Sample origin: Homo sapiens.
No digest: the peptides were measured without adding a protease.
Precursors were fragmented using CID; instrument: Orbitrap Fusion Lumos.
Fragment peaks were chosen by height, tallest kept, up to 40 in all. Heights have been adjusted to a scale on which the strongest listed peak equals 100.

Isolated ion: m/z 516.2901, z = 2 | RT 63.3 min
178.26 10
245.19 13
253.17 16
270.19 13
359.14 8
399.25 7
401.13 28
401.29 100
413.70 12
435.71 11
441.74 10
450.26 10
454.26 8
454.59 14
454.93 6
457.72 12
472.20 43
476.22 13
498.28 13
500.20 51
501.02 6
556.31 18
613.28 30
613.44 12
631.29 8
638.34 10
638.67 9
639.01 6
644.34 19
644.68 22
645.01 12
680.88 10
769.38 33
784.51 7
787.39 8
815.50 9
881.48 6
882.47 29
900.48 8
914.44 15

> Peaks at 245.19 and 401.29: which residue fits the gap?
Spacing 156.10 -> arginine (R), residue mass 156.10.

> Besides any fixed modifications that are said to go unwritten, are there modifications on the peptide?
The answer is no.

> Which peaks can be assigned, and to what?
y2 245.19; y3 401.29; y5 613.44; y7 815.50; b6 631.29; b7 787.39; b8 900.48; y7-H2O++ 399.25; b4-H2O 401.13; b5-H2O 500.20; b6-H2O 613.28; b7-H2O 769.38; b8-H2O 882.47; b8-H2O++ 441.74; int. IR 270.19

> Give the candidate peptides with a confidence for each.
* ESSDVIRLI	firm, 99%

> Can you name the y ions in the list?
y2, y3, y5 and y7.